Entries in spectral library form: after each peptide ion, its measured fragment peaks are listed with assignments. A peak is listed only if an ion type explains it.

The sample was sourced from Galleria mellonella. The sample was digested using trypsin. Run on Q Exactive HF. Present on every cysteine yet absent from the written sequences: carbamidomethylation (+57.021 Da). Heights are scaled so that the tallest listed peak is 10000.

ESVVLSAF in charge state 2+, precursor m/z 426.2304
x = 217.082 | intensity = 2087 | label = b2
x = 237.125 | intensity = 4231 | label = y2
x = 254.150 | intensity = 1228 | label = int(LSA-18)
x = 268.166 | intensity = 1533 | label = int(SVV-18)
x = 272.161 | intensity = 366 | label = int(LSA)
x = 282.181 | intensity = 2808 | label = int(VLS-18)
x = 286.177 | intensity = 1505 | label = int(SVV)
x = 288.154 | intensity = 427 | label = a3
x = 298.141 | intensity = 10000 | label = b3-18
x = 300.192 | intensity = 1035 | label = int(VLS)
x = 312.228 | intensity = 408 | label = int(VVL)
x = 316.151 | intensity = 5439 | label = b3
x = 324.156 | intensity = 619 | label = y3
x = 387.226 | intensity = 1133 | label = a4
x = 397.209 | intensity = 3596 | label = b4-18
x = 399.264 | intensity = 443 | label = int(SVVL)
x = 415.219 | intensity = 2568 | label = b4
x = 510.292 | intensity = 657 | label = b5-18
x = 528.305 | intensity = 393 | label = b5
x = 597.328 | intensity = 464 | label = b6-18
Match confidence: 95%

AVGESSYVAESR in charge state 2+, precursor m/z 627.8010
x = 228.135 | intensity = 1597 | label = b3
x = 262.151 | intensity = 2185 | label = y2
x = 462.230 | intensity = 2746 | label = y4
x = 505.240 | intensity = 748 | label = y9-18^2
x = 561.301 | intensity = 2305 | label = y5
x = 724.360 | intensity = 2438 | label = y6
x = 811.394 | intensity = 2127 | label = y7
x = 898.429 | intensity = 7241 | label = y8
x = 1027.467 | intensity = 1040 | label = y9
x = 1084.495 | intensity = 10000 | label = y10
Match confidence: 99%